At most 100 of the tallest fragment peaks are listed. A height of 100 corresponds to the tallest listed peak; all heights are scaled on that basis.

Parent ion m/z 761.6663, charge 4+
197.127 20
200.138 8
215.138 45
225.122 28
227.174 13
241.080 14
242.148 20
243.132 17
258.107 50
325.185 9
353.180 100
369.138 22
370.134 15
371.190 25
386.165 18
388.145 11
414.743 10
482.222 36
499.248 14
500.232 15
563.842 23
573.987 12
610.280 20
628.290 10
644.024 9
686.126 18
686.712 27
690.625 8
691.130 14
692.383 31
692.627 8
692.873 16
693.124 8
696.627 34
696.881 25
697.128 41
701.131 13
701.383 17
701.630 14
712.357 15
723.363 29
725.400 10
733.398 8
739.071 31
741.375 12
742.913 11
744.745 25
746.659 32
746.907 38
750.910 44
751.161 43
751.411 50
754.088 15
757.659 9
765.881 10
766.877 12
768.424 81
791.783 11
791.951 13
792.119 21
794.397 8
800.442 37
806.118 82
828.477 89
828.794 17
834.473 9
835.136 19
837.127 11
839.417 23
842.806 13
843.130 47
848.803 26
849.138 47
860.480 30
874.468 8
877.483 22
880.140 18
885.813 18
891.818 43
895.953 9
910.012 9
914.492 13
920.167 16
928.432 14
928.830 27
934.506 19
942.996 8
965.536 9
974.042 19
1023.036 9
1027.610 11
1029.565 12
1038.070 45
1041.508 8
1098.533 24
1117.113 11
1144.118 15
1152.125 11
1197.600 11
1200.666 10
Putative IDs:
1. ELQEQLAR(cit)QQVHVELDVAKPDLTAALK | high, 90%
Elemental formula: C133H223N37O44; Mass error: +0.4 ppm; Explained intensity: 51%; Cleavages seen: 14 of 26; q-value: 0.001; Precursor neutral mass: 3042.636 Da; Residues whose order the peaks leave open: E1-L2, V13-D16, A18-K19, P20-K27
Labelled peaks: {"y8": 828.477, "y8^2+": 414.743, "y10": 1027.610, "y11^2+": 563.842, "y15^2+": 791.951, "y16^2+": 860.480, "y16^3+": 573.987, "y17^2+": 910.012, "y18^2+": 974.042, "y19^2+": 1038.070, "y19^3+": 692.383, "y20^3+": 744.745, "y21^2+": 1152.125, "y21^3+": 768.424, "y22^3+": 806.118, "y23^3+": 848.803, "y24^3+": 891.818, "y25^3+": 934.506, "y25^4+": 701.131, "b2": 243.132, "b3": 371.190, "b4": 500.232, "b5": 628.290, "b6": 741.375, "y18-NH3^2+": 965.536, "y19-NH3^2+": 1029.565, "b2-H2O": 225.122, "b3-H2O": 353.180, "b4-H2O": 482.222, "b5-H2O": 610.280, "b6-H2O": 723.363, "b7-H2O": 794.397, "a2": 215.138, "internal-AK": 200.138, "internal-LQ": 242.148, "internal-QE": 258.107, "internal-QEQ": 386.165, "internal-LQEQ": 499.248, "y25^4+ isotope": 701.383, "y25^4+ 2nd isotope": 701.630, "y23^3+ isotope": 849.138}

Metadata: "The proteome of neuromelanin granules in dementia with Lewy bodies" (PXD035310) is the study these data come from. Species: Homo sapiens. For digestion, trypsin was used. The instrument was Orbitrap Fusion Lumos, and the fragmentation method was HCD.